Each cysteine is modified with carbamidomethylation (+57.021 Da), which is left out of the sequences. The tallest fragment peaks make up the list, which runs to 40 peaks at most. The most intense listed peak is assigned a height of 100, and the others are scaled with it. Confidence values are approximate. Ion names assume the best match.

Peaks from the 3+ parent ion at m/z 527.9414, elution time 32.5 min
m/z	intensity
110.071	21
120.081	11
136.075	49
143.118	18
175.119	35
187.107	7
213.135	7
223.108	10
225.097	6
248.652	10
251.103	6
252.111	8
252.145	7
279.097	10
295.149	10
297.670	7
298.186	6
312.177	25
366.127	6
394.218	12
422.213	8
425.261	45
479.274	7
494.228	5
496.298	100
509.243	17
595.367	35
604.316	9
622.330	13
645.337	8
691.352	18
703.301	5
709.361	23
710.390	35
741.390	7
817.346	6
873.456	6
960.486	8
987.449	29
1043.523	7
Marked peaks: 175.119 [y1]; 312.177 [y2]; 425.261 [y3]; 213.135 [y3²⁺]; 496.298 [y4]; 248.652 [y4²⁺]; 595.367 [y5]; 298.186 [y5²⁺]; 710.390 [y6]; 873.456 [y7]; 960.486 [y8]; 422.213 [b4]; 509.243 [b5]; 622.330 [b6]; 709.361 [b7]; 987.449 [b9]; 494.228 [b9²⁺]; 295.149 [y2-NH3]; 479.274 [y4-NH3]; 604.316 [b6-H2O]; 691.352 [b7-H2O]; 143.118 [a2]; 394.218 [a4]; 223.108 [int. SY-CO]; 225.097 [int. HS]; 251.103 [int. SY]; 252.111 [int. NH]; 279.097 [int. YD]; 366.127 [int. SYD]; 110.071 [immonium H]; 136.075 [immonium Y]
Candidates, best first:
1. GLNHSLSYDVALHR - 99%
Modified residues: none | Chemical formula: C69H108N22O21 | Theoretical neutral mass: 1580.8059 Da | Backbone bonds with an ion: 10 of 13 | Precursor neutral mass: 1580.802 Da

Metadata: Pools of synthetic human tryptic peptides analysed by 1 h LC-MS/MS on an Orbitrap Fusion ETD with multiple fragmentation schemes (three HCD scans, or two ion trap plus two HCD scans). Conditions of this sample: run type: standard. Note that fragmentation was by HCD. The sample consists of synthetic peptides.